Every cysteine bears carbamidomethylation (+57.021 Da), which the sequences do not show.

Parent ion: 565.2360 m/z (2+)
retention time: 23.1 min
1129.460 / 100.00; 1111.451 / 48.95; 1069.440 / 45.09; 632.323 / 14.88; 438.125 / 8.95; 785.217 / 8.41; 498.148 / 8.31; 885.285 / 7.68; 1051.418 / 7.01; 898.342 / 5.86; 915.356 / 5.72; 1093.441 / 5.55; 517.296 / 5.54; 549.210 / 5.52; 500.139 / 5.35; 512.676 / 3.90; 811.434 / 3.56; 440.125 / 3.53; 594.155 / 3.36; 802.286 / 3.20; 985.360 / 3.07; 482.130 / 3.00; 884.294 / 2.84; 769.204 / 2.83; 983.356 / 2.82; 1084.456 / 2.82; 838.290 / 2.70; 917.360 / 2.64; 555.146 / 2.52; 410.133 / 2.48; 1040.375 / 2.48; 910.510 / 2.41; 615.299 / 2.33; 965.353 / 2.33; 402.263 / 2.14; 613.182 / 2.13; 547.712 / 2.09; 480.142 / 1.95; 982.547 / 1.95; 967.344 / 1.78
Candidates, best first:
#1 DVLDGFYDAD 0.60
Precursor neutral mass: 1128.457 Da
Fragment annotation: 802.286 -> y7, 915.356 -> y8

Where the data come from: The specimen is from Caulobacter vibrioides NA1000. Sample details: strain: NA1000; medium: PYE. Proteolysis was carried out with trypsin. Tandem mass spectra were obtained on timsTOF Pro.